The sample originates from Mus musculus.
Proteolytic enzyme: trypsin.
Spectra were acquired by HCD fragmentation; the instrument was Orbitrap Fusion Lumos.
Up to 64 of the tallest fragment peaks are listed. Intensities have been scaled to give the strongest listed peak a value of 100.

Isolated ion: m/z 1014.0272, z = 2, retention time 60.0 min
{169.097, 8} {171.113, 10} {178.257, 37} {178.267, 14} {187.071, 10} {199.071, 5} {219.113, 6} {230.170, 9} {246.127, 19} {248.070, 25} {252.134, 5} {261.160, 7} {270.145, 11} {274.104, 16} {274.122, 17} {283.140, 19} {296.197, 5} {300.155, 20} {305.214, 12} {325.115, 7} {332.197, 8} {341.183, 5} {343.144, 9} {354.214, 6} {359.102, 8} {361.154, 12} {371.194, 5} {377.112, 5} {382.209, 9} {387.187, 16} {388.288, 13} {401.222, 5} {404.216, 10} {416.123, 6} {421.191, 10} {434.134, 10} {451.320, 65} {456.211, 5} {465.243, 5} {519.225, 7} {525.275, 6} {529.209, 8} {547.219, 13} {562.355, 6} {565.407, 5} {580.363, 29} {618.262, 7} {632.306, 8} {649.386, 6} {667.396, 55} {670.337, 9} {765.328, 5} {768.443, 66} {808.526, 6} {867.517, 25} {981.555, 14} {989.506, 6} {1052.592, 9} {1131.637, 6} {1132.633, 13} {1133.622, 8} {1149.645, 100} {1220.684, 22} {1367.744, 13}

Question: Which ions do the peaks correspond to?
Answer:
m/z 169.10: int(AP)
m/z 171.11: b(2)
m/z 187.07: int(GE)
m/z 219.11: int(FA)
m/z 246.13: int(C(cam)I-CO)
m/z 248.07: int(SC(cam))
m/z 261.16: int(IF)
m/z 274.10: int(GES)
m/z 274.12: int(C(cam)I)
m/z 283.14: int(PAN)
m/z 300.16: b(3)
m/z 305.21: intact tag
m/z 332.20: int(IFA)
m/z 343.14: int(SC(cam)I-H2O)
m/z 359.10: int(ESC(cam)-H2O)
m/z 361.15: int(SC(cam)I)
m/z 377.11: int(ESC(cam))
m/z 382.21: int(PANV)
m/z 387.19: b(4)
m/z 421.19: int(C(cam)IF)
m/z 434.13: int(GESC(cam))
m/z 451.32: y(1)
m/z 519.23: a(5)
m/z 529.21: b(5)-H2O
m/z 547.22: b(5)
m/z 562.36: y(2)-H2O
m/z 580.36: y(2)
m/z 649.39: y(3)-H2O
m/z 667.40: y(3)
m/z 768.44: y(4)
m/z 867.52: y(5)
m/z 981.56: y(6)
m/z 1052.59: y(7)
m/z 1131.64: y(8)-H2O
m/z 1149.65: y(8)
m/z 1220.68: y(9)
m/z 1367.74: y(10)

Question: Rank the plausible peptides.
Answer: LGESC(cam)IFAPANVTSEK(tmtpro)
P(correct): 0.99
Could also be: -